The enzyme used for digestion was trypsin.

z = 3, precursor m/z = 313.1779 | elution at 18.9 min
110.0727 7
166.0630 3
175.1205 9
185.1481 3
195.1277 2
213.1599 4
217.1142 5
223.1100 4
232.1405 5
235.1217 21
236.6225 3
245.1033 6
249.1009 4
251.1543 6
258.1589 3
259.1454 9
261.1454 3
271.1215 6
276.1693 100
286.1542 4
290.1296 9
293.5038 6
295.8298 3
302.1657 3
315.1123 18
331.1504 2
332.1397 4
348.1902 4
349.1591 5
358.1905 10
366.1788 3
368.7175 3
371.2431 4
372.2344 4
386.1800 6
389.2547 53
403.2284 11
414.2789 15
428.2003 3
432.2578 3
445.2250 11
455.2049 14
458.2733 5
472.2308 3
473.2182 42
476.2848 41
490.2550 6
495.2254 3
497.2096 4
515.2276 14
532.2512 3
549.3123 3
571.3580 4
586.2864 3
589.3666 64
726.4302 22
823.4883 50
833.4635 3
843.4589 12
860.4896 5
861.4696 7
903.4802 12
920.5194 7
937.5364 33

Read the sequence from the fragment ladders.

Precursor at m/z 313.1779 and 3+, hence neutral mass 936.512 Da.

With water plus a proton (19.018) as the starting point, the y ladder from the C-terminus reads:
y1 175.1205: +156.1027 = R
y2 276.1693: +101.0488 = T
y3 389.2547: +113.0854 = L/I
y4 476.2848: +87.0301 = S
y5 589.3666: +113.0818 = L/I
y6 726.4302: +137.0636 = H
y7 823.4883: +97.0581 = P
From: last y ion; to: whole peptide (MH+); difference: 114.03 = N

It matches NPHLSLTR, which is 936.514 Da by calculation. Note that the steps do not separate L from I.

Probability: 0.99
Peak identities: 110.0727 (immonium H); 175.1205 (y1); 195.1277 (y3^2); 223.1100 (b4-NH3^2); 235.1217 (int PH); 251.1543 (int HL); 258.1589 (y2-H2O); 259.1454 (y2-NH3); 276.1693 (y2); 331.1504 (b3-H2O); 332.1397 (b3-NH3); 349.1591 (b3); 371.2431 (y3-H2O); 389.2547 (y3); 445.2250 (b4-NH3); 458.2733 (y4-H2O); 476.2848 (y4); 532.2512 (b5-NH3); 571.3580 (y5-H2O); 589.3666 (y5); 726.4302 (y6); 823.4883 (y7)